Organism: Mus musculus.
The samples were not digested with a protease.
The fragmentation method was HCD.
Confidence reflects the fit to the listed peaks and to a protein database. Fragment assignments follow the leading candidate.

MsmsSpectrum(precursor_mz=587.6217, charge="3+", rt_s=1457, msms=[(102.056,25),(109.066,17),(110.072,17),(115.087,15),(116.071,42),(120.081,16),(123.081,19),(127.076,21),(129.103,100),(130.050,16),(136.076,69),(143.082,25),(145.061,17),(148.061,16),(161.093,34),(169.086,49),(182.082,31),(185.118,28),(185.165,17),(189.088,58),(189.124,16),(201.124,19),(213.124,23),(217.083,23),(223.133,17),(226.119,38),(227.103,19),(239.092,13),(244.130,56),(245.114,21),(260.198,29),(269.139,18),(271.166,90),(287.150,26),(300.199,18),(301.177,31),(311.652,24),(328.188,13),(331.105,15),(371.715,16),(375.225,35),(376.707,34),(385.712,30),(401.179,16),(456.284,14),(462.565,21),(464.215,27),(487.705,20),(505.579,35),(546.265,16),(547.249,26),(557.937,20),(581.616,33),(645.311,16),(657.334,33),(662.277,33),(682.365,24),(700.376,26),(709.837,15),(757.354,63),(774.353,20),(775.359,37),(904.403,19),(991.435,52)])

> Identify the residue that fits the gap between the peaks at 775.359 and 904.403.
They sit 129.044 apart, and that matches glutamate (E) (residue mass 129.043).

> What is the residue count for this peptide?
Peptide length = 15 residues.

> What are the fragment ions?
547.249 -> y5, 662.277 -> y6, 775.359 -> y7, 904.403 -> y8, 991.435 -> y9, 401.179 -> b3, 657.334 -> b5, 385.712 -> b6++, 757.354 -> y7-H2O, 487.705 -> y9-NH3++, 376.707 -> b6-H2O++, 102.056 -> a1, 581.616 -> parent-H2O+++

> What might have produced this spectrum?
ERDQKLSELDDRADA, 0.99

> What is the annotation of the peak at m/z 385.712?
You are looking at b6++ at m/z 385.712, which corresponds to the first 6 residues (ERDQKL), charge 2+.

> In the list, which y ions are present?
y5, y6, y7, y8 and y9.

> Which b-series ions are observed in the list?
b3, b5 and b6.